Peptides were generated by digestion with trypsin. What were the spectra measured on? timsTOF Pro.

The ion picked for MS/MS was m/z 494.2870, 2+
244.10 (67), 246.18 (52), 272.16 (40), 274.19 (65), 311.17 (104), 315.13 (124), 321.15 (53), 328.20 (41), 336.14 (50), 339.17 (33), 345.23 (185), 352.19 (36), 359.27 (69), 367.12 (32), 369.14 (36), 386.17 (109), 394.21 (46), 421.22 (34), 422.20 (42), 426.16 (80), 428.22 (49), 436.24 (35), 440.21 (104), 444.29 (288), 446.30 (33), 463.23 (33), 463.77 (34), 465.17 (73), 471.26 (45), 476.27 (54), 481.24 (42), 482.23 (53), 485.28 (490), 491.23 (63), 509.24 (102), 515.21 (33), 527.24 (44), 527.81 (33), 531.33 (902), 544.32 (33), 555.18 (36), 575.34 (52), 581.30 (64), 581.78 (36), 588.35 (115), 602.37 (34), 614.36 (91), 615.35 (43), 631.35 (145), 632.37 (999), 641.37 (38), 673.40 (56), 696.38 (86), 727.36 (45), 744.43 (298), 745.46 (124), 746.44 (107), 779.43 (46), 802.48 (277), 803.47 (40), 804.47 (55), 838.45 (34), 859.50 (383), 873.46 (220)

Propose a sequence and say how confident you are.
QGGLTSVAVR
Reliability: 99%

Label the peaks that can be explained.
{"632.37": "y6", "531.33": "y5", "485.28": "parent-H2O++", "859.50": "y9", "444.29": "y4", "802.48": "y8", "345.23": "y3", "745.46": "y7", "440.21": "b5-NH3", "614.36": "y6-H2O", "696.38": "b8-H2O", "274.19": "y2", "527.24": "b6-NH3", "615.35": "y6-NH3", "328.20": "y3-NH3", "272.16": "int(GLT)", "339.17": "b4-NH3"}

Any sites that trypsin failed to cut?
It has none.

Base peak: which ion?
m/z 632.37 = y6; the last 6 residues (TSVAVR), charge 1+.

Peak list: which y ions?
y2, y3, y4, y5, y6, y7, y8 and y9.

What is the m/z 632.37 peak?
Ion: y6. m/z: 632.37. Corresponds to the last 6 residues (TSVAVR), charge 1+.